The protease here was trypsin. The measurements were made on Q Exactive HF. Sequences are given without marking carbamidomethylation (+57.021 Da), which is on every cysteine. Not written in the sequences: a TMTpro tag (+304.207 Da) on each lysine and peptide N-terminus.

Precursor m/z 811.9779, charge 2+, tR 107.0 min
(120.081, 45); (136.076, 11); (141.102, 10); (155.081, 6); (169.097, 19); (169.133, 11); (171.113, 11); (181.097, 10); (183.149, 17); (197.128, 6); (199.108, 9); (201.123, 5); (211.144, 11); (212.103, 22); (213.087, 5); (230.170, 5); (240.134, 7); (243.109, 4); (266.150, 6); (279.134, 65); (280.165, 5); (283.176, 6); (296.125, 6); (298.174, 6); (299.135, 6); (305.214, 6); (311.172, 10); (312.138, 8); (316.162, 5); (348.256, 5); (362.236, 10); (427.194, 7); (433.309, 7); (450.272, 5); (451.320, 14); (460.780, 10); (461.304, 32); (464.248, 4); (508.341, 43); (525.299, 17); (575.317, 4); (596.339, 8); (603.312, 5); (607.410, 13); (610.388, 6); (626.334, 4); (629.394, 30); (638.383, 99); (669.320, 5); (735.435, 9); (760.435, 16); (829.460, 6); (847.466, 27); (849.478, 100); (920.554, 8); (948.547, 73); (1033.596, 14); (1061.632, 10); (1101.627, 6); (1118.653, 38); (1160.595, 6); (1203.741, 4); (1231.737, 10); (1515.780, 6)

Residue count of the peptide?
The peptide is 12 residues long.

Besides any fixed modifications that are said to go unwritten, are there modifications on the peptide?
No modification to report.

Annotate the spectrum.
136.08 Y immonium | 171.11 internal-LG | 183.15 internal-LP-CO | 211.14 internal-LP | 212.10 internal-PN | 279.13 y2 | 305.21 whole tag | 311.17 internal-PNV | 362.24 b1 | 525.30 b2 | 610.39 a3 | 638.38 b3 | 735.44 b4 | 849.48 b5 | 920.55 a6 | 948.55 b6 | 1061.63 b7 | 1101.63 b8-NH3 | 1118.65 b8 | 1203.74 a9 | 1231.74 b9

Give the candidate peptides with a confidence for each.
GYLPNVLGIIPY (99%)

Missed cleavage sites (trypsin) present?
None.

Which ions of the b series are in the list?
b1, b2, b3, b4, b5, b6, b7, b8 and b9.